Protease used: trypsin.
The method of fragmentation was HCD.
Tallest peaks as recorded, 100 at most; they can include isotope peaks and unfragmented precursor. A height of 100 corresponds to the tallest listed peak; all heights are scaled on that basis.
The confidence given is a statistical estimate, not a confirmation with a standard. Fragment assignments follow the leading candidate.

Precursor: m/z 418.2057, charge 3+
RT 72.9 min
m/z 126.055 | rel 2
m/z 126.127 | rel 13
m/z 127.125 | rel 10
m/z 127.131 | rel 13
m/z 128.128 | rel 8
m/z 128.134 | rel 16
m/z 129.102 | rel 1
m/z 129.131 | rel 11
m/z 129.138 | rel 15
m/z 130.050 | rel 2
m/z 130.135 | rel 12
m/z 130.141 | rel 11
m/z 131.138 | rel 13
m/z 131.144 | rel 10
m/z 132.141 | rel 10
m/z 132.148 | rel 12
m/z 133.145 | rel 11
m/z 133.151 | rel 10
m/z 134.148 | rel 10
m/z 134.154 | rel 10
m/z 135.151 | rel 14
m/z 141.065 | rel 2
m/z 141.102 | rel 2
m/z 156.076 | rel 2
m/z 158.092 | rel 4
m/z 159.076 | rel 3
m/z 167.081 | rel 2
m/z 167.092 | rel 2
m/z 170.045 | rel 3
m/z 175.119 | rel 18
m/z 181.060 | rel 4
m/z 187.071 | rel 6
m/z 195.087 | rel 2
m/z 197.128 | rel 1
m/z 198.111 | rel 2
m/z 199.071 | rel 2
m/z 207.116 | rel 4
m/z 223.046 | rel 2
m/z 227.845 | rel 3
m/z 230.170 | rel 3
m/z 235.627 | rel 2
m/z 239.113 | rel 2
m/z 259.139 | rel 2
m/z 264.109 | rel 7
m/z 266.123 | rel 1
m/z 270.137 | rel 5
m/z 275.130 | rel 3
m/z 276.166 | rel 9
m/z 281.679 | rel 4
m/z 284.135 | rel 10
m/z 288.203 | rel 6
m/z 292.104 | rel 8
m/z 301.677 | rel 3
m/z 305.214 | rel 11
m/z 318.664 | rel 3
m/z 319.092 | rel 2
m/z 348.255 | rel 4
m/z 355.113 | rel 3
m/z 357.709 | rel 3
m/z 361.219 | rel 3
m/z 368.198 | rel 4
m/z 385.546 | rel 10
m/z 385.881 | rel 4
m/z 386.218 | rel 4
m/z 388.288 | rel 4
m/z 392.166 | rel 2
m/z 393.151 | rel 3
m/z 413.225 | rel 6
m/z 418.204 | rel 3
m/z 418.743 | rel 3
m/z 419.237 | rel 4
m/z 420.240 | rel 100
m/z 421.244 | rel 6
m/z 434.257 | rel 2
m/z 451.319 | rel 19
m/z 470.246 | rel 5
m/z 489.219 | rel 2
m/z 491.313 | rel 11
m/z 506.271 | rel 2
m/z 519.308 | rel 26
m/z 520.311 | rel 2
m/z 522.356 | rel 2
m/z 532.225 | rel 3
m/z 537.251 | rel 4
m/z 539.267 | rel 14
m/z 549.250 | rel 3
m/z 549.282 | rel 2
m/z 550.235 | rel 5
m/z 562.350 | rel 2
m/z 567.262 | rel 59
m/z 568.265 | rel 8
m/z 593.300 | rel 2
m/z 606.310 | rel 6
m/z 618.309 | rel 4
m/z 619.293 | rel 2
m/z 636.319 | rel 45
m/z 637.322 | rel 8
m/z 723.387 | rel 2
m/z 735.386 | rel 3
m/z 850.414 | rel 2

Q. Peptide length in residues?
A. Peptide length = 8 residues.

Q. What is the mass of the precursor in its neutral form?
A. 1251.595 Da, calculated as (m/z − 1.00728) × 3.

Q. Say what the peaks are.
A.
m/z 175.119: y1 +R
m/z 276.166: y2 +T
m/z 413.225: y3 +H
m/z 207.116: y3^2
m/z 470.246: y4 +G
m/z 235.627: y4^2
m/z 420.240: b1 +[TMTpro]-D
m/z 519.308: b2 +V
m/z 489.219: b6^2
m/z 158.092: y1-17
m/z 259.139: y2-17
m/z 198.111: y3-18^2
m/z 539.267: y5-98
m/z 270.137: y5-98^2
m/z 636.319: y6-98
m/z 318.664: y6-98^2
m/z 735.386: y7-98
m/z 368.198: y7-98^2
m/z 491.313: a2
m/z 385.546: prec-98^3
m/z 418.204: prec^3
m/z 167.092: int(GH-28)
m/z 195.087: int(GH)
m/z 197.128: int(VP)
m/z 239.113: int(HT)
m/z 305.214: cleaved tag
m/z 126.127: tag reporter
m/z 127.125: tag reporter
m/z 127.131: tag reporter
m/z 128.128: tag reporter
m/z 128.134: tag reporter
m/z 129.131: tag reporter
m/z 129.138: tag reporter
m/z 130.135: tag reporter
m/z 130.141: tag reporter
m/z 131.138: tag reporter
m/z 131.144: tag reporter
m/z 132.141: tag reporter
m/z 132.148: tag reporter
m/z 133.145: tag reporter
m/z 133.151: tag reporter
m/z 134.148: tag reporter
m/z 134.154: tag reporter
m/z 135.151: tag reporter
m/z 385.881: prec-98^3 13C
m/z 386.218: prec-98^3 13C2
m/z 421.244: b1 13C
m/z 520.311: b2 13C
m/z 637.322: y6-98 13C

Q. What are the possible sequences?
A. [TMTpro]-DVPS[Phospho]GHTR (secure, 99%)

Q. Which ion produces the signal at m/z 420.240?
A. Identity of m/z 420.240: b1 - the first residue (D), charge 1+.